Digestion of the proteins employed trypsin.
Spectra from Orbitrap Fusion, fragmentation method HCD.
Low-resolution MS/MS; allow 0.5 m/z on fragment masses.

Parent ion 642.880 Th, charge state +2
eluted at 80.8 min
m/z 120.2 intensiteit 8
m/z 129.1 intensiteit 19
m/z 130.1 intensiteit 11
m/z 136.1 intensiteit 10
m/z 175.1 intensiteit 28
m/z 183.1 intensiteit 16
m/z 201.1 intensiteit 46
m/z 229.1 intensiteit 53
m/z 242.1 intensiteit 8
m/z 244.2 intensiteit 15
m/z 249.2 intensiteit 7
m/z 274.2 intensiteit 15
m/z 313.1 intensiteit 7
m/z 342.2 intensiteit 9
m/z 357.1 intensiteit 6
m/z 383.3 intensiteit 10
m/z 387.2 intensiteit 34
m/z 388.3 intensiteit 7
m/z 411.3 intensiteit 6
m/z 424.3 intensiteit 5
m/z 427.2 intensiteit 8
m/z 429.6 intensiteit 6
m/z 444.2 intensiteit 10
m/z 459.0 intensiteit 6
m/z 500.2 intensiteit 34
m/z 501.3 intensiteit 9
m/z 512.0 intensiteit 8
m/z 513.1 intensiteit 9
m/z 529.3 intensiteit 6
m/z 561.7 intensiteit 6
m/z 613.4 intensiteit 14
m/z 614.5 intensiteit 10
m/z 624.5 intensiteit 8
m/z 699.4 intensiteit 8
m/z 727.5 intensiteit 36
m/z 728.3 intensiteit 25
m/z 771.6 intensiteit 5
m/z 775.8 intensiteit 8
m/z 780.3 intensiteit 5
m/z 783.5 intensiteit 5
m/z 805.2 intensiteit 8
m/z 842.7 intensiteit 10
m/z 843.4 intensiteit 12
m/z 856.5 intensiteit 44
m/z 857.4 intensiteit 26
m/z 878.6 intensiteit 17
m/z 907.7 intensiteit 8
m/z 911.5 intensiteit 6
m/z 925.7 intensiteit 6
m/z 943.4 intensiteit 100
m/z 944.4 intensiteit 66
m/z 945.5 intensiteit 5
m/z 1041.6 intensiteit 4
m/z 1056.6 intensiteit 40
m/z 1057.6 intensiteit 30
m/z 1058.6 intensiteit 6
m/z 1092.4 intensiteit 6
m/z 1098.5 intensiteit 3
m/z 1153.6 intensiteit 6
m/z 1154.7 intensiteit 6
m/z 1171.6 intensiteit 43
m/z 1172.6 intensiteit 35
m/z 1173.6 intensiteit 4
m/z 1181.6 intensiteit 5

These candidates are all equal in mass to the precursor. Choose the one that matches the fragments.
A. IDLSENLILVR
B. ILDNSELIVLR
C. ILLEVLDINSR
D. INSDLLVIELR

Candidate A. b and y ions matched: 14 for A, 8 for B, 4 for C and 4 for D.

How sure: confident, 99%
Fragment ions:
175.1 → y1
201.1 → a2
229.1 → b2
274.2 → y2
342.2 → b3
387.2 → y3
388.3 → y3 iso1
411.3 → b4-H2O
500.2 → y4
501.3 → y4 iso1
613.4 → y5
727.5 → y6
856.5 → y7
857.4 → y7 iso1
925.7 → y8-H2O
943.4 → y8
944.4 → y8 iso1
1056.6 → y9
1057.6 → y9 iso1
1153.6 → y10-H2O
1154.7 → y10-NH3
1171.6 → y10
1172.6 → y10 iso1